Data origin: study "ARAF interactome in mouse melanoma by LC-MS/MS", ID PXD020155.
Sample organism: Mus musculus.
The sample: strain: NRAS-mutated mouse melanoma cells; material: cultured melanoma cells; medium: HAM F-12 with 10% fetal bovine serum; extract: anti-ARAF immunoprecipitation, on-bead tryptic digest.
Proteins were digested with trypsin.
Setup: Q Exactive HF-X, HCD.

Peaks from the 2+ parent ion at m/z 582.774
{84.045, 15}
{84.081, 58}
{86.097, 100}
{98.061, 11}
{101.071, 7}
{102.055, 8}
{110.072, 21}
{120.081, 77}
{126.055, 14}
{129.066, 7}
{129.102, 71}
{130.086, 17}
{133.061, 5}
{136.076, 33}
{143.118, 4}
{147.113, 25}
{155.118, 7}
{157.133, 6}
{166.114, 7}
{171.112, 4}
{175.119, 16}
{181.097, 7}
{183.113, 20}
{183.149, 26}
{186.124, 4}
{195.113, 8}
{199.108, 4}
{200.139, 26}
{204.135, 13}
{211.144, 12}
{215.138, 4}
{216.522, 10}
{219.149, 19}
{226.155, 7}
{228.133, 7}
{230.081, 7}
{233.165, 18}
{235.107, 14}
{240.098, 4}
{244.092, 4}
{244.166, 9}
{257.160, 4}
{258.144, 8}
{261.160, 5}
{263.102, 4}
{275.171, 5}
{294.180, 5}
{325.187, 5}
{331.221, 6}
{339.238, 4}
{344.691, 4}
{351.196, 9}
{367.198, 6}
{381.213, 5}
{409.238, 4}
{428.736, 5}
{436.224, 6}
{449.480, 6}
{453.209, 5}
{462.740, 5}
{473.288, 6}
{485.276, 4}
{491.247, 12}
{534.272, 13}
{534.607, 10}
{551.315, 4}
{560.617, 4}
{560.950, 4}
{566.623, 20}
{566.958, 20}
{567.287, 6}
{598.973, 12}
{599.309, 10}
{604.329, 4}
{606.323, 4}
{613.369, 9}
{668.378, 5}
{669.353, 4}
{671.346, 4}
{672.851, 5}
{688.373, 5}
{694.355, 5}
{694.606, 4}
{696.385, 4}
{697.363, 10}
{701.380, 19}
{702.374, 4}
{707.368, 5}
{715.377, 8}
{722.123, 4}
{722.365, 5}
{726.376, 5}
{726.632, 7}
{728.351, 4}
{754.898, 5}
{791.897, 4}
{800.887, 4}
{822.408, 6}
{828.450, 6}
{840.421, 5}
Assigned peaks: immonium K-NH3 (84.081) | immonium F (120.081) | y(1)-H2O (129.102) | y(1)-NH3 (130.086) | y(1) (147.113) | y(2) (294.180) | y(3) (381.213)
Candidate peptides:
- KDDFFMSFK: 90%
Formula: C55H77N11O15S
Calculated mass: 1163.5321 Da
Explained intensity: 23%
Bonds covered: 3 of 8
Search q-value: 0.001
Protein: Interferon-induced very large GTPase 1 (Gvin1, Q80SU7)
Location: 2070-2078
Taxon: Mus musculus
Measured neutral mass: 1163.533 Da
Residues whose order the peaks leave open: K1-M6
Probable co-eluting peptide: KPLPDHVSIVEPKDEILPTTPISEQK [z=5] - b(2) (226.155) | y(2) (275.171) | b(3) (339.238) | y(4) (491.247) | b(5) (551.315) | y(5) (604.329) | b(6) (688.373) | y(6) (701.380)